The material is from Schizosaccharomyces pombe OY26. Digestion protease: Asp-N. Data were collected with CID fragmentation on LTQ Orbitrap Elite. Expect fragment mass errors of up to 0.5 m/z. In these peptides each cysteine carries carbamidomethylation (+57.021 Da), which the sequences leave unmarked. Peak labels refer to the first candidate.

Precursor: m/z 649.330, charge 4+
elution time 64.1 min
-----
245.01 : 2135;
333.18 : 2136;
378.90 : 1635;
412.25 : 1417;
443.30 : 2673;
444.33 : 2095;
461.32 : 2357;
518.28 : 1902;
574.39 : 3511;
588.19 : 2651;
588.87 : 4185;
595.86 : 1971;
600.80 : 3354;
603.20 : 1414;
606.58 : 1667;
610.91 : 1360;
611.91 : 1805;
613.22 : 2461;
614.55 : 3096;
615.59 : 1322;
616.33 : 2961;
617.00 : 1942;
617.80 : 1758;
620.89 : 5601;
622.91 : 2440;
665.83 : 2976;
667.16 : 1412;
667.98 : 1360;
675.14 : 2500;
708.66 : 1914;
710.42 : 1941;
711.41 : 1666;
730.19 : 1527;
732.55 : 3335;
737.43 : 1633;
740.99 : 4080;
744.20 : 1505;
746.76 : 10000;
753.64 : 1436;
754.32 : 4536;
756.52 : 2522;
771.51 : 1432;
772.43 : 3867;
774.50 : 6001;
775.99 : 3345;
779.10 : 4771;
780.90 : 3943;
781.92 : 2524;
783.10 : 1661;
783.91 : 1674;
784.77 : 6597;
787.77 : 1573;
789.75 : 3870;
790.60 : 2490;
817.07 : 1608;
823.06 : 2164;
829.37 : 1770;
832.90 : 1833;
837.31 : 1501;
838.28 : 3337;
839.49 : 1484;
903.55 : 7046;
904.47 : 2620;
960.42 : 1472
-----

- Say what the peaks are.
  y3 +VSK at 333.18, y4 +K at 461.32, y5 +I at 574.39, y7 +EA at 774.50, y8 +E at 903.55, y13++ at 675.14, y14++ +A at 710.42, y15++ +S at 754.32, y20+++ at 708.66, b2 +DE at 245.01, b8 at 960.42, b15++ at 789.75, y7-H2O at 756.52, b14++ or y21+++ at 746.76, y8 13C at 904.47

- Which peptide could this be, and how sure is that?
  1. DEINEKCAKSASASSIEEAIKVSK (99%)

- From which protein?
  Multifunctional protein ura1 (ura1, Q09794), residues 602 to 625.

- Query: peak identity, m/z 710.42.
  The signal at m/z 710.42 is annotated y14++: the last 14 residues (ASASSIEEAIKVSK), charge 2+.